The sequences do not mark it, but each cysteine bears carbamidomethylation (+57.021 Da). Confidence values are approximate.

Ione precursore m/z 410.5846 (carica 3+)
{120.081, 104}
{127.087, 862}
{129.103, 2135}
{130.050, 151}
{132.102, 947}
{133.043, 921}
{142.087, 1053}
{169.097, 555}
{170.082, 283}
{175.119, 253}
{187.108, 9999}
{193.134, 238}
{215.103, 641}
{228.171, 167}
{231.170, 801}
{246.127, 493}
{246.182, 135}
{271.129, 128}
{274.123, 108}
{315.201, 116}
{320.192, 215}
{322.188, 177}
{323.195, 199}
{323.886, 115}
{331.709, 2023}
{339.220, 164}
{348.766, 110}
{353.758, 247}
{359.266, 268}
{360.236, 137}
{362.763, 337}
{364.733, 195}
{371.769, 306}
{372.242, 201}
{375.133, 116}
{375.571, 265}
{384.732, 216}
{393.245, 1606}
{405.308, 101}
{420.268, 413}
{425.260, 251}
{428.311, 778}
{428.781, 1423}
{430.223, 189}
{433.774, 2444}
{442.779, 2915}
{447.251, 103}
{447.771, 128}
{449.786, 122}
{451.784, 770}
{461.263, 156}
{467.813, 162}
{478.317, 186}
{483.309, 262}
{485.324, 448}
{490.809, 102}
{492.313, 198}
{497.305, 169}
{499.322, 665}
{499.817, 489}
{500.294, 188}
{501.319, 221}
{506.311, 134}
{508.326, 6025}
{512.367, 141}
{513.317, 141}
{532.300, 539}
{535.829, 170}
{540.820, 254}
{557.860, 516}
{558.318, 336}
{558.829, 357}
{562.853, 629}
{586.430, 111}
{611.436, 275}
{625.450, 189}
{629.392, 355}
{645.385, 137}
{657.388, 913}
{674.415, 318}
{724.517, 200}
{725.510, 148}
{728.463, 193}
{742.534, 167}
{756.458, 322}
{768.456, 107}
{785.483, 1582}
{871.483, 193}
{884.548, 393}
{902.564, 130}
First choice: DVCIRKVKVL (99%)
Formula: C54H100N16O14S | Calculated monoisotopic mass: 1228.7326 Da | Mass error: -0.5 ppm | Bond coverage: 8 of 9 | Source protein: Small ribosomal subunit protein eS1 (LOC113498677, A0A7E5W2S7) | Observed mass: 1228.732 Da | Residues the ladder does not order: K6-V7
Ions assigned:
y1 +L	132.102
y2 +V	231.170
y3 +K	359.266
y5 +KV	586.430
y6 +R	742.534
y6^2	371.769
y7^2 +I	428.311
y8^2 +C	508.326
y8^3	339.220
y9^2 +V	557.860
y9^3	372.242
b2 +DV	215.103
b3 +C	375.133
b7	871.483
b8^2 +K	500.294
y6-NH3	725.510
y8-NH3^2	499.817
b9-H2O^2	540.820
a2	187.108
internal KV	228.171
internal CI-CO	246.127
internal CI	274.123
internal CIR	430.223
internal RKVK	512.367
internal CIRK	558.318
imm. C(cam)	133.043

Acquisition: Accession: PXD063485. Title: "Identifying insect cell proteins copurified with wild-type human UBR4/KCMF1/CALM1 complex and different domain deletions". Sample species: Trichoplusia ni. Conditions of this sample: strain: High Five cells; material: purified recombinant human UBR4/KCMF1/CALM1 complex with copurified insect proteins; extract: HisTrap affinity and size-exclusion purification. Enzymatic digestion was performed using Asp-N. Instrument = Orbitrap Exploris 480; fragmentation = HCD.